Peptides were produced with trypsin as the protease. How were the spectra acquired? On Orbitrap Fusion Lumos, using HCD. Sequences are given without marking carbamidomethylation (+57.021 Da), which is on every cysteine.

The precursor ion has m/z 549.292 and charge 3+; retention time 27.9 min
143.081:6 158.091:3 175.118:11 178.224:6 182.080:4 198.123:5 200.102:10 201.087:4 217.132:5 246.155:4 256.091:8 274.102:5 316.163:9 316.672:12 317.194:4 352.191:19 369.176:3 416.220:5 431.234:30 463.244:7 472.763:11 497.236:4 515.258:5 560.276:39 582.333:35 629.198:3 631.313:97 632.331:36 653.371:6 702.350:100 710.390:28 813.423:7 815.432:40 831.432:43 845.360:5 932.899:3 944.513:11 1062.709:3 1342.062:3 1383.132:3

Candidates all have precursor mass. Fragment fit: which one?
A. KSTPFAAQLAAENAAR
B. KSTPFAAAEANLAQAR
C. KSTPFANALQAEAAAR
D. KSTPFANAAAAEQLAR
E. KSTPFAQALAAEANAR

Answer: A (KSTPFAAQLAAENAAR). Matched b and y ion counts: 16 for A, 5 for B, 5 for C, 4 for D and 14 for E.

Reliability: 0.99
Peak assignments: 143.081 is int(AA) | 158.091 is y1-NH3 | 175.118 is y1 | 198.123 is b2-H2O | 200.102 is int(AQ) | 201.087 is int(AE) | 246.155 is y2 | 316.163 is y6 2+ | 316.672 is b6 2+ | 317.194 is y3 | 352.191 is b7 2+ | 416.220 is b8 2+ | 431.234 is y4 | 463.244 is y9-H2O 2+ | 472.763 is b9 2+ | 515.258 is int(PFAAQ) | 560.276 is y5 | 631.313 is y6 | 632.331 is b6 | 702.350 is y7 | 813.423 is b8-H2O | 815.432 is y8 | 831.432 is b8 | 944.513 is b9